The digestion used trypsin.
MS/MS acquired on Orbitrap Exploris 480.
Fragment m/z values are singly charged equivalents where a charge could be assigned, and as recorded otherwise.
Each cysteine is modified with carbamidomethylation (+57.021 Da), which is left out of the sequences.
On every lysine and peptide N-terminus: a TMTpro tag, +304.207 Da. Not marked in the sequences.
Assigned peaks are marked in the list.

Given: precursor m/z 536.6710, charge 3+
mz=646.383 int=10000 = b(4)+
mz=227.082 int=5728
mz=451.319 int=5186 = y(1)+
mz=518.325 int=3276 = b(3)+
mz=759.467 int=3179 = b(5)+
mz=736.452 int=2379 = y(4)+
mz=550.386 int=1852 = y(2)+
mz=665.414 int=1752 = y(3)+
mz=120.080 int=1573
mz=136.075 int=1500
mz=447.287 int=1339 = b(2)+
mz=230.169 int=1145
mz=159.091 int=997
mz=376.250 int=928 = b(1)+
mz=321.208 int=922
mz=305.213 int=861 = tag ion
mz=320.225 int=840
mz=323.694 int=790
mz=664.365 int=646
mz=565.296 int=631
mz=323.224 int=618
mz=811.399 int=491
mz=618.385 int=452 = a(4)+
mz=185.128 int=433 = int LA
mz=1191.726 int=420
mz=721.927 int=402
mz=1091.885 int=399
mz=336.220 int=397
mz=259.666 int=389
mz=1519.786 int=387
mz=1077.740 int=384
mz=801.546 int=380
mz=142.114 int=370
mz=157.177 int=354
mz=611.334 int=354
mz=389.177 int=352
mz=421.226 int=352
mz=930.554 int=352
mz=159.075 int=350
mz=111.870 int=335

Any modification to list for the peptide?
No, nothing to report.

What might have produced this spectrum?
AAAQILADVK (0.99)